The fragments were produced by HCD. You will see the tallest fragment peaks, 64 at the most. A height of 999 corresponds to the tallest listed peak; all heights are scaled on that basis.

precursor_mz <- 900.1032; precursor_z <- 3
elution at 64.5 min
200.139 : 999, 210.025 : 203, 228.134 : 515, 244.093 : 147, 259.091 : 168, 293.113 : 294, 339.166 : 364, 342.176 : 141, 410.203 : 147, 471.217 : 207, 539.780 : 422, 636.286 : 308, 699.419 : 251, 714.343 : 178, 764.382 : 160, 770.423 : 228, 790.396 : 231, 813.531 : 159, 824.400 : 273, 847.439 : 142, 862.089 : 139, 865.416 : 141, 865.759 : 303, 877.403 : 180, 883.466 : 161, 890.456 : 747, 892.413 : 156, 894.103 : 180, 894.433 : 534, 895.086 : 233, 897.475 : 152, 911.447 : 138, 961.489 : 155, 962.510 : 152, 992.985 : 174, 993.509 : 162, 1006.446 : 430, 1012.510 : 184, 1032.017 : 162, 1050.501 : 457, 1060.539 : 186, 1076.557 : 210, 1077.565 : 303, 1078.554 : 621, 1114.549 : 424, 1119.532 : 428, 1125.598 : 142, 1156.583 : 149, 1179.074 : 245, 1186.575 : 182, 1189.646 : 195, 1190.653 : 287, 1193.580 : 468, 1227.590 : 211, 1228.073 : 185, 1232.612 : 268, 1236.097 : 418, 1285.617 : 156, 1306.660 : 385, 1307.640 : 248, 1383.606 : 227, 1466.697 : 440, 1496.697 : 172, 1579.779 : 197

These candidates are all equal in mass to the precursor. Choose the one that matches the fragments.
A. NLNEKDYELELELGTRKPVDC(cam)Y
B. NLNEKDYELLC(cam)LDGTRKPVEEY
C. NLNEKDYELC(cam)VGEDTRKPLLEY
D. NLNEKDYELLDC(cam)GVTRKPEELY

B

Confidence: high, 99%
Ion assignments: 200.139 a2+, 228.134 b2+, 244.093 int. NE, 259.091 int. EE, 293.113 y2-H2O+, 342.176 b3+, 471.217 b4+, 539.780 y9++, 636.286 y5+, 714.343 b6+, 764.382 y6+, 790.396 y13++, 824.400 y20+++, 862.089 y21+++, 877.403 b7+, 894.103 precursor-H2O+++, 894.433 precursor-NH3+++, 911.447 y15++, 992.985 y16++, 1006.446 b8+, 1032.017 b17++, 1050.501 y17++, 1060.539 y9-H2O+, 1078.554 y9+, 1114.549 y18++, 1119.532 b9+, 1179.074 y19++, 1193.580 y10+, 1227.590 y20-NH3++, 1232.612 b10+, 1236.097 y20++, 1306.660 y11+, 1466.697 y12+, 1579.779 y13+